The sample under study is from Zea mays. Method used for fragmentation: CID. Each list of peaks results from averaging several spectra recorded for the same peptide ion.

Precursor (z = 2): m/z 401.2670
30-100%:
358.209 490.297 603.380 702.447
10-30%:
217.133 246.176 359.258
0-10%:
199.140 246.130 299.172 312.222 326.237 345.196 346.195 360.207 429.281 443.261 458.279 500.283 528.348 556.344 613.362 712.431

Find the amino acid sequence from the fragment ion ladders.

The uncharged mass of the precursor at m/z 401.2670 (2+) is 800.519 Da.

We read the y series from the C-terminus, starting from water plus a proton (19.018):
y2 246.176: +227.158 = a gap that fits A + R, or K + V (order open)
y3 359.258: +113.082 = L/I
y4 490.297: +131.039 = M
y5 603.380: +113.083 = L/I
y6 702.447: +99.067 = V
Beyond the last y ion, up to the whole peptide (MH+): 99.08 = V

Reading the b ions from the N-terminus, with a proton (1.007) as the start:
b2 199.140: +198.133 = tentatively V + V
b3 312.222: +113.082 = L/I
b4 443.261: +131.039 = M
b5 556.344: +113.083 = L/I
MH+ less water exceeds the last b ion by 227.17, corresponding to a gap that fits K + V (order open)

Together the steps give VVLML{227.158}, with each open stretch written as its mass. Any L could be I.

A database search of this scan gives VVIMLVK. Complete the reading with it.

- VK: calculated 227.163, observed 227.158
Peptide mass: 800.519 Da (calculated).

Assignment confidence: 0.99
Ions assigned: 199.140 b2 | 246.176 y2 | 312.222 b3 | 358.209 internal-IML | 359.258 y3 | 443.261 b4 | 490.297 y4 | 528.348 a5 | 556.344 b5 | 603.380 y5 | 702.447 y6